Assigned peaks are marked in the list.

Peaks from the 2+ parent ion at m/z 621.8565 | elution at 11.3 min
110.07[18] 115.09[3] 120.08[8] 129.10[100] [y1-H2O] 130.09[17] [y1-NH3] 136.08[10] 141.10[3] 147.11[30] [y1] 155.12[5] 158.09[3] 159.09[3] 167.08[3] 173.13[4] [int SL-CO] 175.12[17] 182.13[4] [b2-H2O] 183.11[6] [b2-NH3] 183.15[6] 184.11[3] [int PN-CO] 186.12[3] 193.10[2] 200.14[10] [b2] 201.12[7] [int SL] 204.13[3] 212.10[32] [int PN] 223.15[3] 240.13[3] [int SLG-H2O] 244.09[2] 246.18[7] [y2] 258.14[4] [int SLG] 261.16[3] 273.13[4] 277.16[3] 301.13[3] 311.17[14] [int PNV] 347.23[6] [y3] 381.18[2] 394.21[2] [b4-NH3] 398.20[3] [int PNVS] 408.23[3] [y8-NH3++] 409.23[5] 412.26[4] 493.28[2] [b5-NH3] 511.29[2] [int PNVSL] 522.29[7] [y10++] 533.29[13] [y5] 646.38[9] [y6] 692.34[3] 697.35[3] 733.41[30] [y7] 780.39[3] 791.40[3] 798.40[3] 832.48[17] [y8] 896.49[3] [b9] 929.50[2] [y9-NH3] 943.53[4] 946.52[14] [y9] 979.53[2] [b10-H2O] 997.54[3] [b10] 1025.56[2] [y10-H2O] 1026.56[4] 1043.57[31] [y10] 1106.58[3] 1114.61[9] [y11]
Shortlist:
  KAPNVSLGETVK	firm, 99%
Precursor error: +0.4 ppm; Matched intensity: 74%; Backbone bonds with an ion: 10 of 11

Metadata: enzyme=trypsin. These spectra were measured on Q Exactive.